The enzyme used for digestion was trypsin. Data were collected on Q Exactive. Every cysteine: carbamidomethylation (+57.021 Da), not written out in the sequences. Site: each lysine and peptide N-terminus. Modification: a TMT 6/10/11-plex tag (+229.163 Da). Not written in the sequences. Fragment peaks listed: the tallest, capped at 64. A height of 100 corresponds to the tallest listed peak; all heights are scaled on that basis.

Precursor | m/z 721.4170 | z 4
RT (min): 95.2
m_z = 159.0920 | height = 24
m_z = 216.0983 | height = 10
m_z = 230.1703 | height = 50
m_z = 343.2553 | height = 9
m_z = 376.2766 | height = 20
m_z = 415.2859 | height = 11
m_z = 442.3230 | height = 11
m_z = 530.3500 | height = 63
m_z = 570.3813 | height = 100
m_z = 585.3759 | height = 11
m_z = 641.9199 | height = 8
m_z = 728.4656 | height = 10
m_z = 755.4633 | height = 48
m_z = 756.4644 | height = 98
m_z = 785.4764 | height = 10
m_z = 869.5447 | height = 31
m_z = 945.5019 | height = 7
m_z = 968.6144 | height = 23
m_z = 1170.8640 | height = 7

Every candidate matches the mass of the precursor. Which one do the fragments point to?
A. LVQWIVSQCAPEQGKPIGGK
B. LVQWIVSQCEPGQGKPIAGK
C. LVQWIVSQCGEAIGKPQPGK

C fits best. The matched b and y ions number 7 for A, 7 for B and 11 for C.

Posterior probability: 99%
Assigned peaks: 159.0920 (imm W), 216.0983 (int. SQ), 230.1703 (intact tag), 343.2553 (b1), 376.2766 (y1), 415.2859 (y2-H2O), 442.3230 (b2), 530.3500 (y3), 570.3813 (b3), 585.3759 (y7++), 641.9199 (y8++), 728.4656 (a4), 755.4633 (y5), 756.4644 (b4), 869.5447 (b5), 968.6144 (b6)